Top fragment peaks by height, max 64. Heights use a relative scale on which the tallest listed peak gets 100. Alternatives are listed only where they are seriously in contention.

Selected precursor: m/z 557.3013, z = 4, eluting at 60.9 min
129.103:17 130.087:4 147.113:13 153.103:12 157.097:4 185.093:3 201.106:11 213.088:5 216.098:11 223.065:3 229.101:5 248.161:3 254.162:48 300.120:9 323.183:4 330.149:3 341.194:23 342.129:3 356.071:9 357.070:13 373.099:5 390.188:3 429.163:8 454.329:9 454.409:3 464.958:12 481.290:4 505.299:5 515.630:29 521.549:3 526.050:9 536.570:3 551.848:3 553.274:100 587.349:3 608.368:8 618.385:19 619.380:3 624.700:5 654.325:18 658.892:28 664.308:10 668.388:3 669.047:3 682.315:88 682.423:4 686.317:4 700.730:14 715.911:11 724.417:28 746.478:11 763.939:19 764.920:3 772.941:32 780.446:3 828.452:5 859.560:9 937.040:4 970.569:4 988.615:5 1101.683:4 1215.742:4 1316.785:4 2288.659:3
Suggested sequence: RPSPDEPMTNLELKISASLK
Est. probability: 99%
Mods: none | Theoretical neutral mass: 2225.1726 Da | Intensity explained: 79% | Protein match: Cysteine and histidine-rich domain-containing protein 1 (CHORDC1, Q9UHD1) | Order not fixed by the main ion series: R1-P2, P4-D5, S16-L19
Annotated peaks: b5 = 553.274; b6 = 682.315; b2 = 254.162; y14^2 = 772.941; y14^3 = 515.630; y12^2 = 658.892; y13^2 = 724.417; b3 = 341.194; y6 = 618.385; y14-H2O^2 = 763.939; a6 = 654.325; y1-H2O = 129.103; y1 = 147.113; internal-PM-CO = 201.106; y7 = 746.478; internal-TN = 216.098; b6-H2O = 664.308; internal-SPD = 300.120; y8 = 859.560; internal-SPDE = 429.163; y11^2 = 608.368; internal-PD = 213.088; y9 = 988.615; y15-H2O^2 = 828.452; y5 = 505.299; internal-PM = 229.101; y1-NH3 = 130.087; internal-PS-CO = 157.097; b3-H2O = 323.183; y12 = 1316.785; y11 = 1215.742; internal-PMTNLE = 686.317; y10 = 1101.683; b7^2 = 390.188; internal-PDE = 342.129; internal-PMT = 330.149; internal-PS = 185.093

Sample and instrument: Organism of origin: Homo sapiens. Digestion of the proteins employed trypsin. Frag. method: HCD.